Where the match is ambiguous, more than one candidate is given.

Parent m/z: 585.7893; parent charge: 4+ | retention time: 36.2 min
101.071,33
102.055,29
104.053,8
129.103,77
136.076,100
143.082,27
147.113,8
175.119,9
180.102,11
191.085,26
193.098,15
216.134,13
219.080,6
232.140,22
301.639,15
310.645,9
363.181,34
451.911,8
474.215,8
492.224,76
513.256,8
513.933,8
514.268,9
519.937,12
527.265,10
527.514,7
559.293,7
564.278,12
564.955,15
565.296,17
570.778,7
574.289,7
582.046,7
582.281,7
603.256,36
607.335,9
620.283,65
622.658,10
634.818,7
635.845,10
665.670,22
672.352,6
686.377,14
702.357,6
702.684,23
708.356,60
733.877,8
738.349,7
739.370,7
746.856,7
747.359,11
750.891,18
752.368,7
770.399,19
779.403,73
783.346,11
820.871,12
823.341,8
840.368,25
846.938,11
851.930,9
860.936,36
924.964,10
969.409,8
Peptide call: SKGGQTRKEQLGTEGYQEMGR
Certainty: firm, 99%
Mods: none
Calculated mass: 2339.1288 Da
Matched intensity: 59%
Cleavages seen: 11 of 20
Order taken from the database: S1-K2, G3-L11
Peak labels: {"immonium Y": 136.076, "y4": 492.224, "b15^2": 779.403, "y5": 620.283, "b16^2": 860.936, "y5-NH3": 603.256, "y3": 363.181, "immonium Q": 101.071, "immonium E": 102.055, "y7": 840.368, "y2": 232.140, "b15-H2O^2": 770.399, "b14^2": 750.891, "y5-H2O^2": 301.639, "b13^2": 686.377, "b2": 216.134, "b15^3": 519.937, "y6": 783.346, "b17^2": 924.964, "b12^2": 635.845, "y1": 175.119, "y5^2": 310.645, "b11^2": 607.335, "b16-H2O^2": 851.930, "immonium M": 104.053, "y7-NH3": 823.341, "y4-H2O": 474.215, "y8": 969.409, "b16^3": 574.289}

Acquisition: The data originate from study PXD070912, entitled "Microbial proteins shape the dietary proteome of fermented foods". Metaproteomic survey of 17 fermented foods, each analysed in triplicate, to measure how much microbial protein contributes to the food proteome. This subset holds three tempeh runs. Experimental condition: material: tempeh; extract: SDS lysate, S-Trap tryptic peptides. enzyme=trypsin. Peptides were fragmented with HCD and the spectra were recorded on Orbitrap Exploris 480.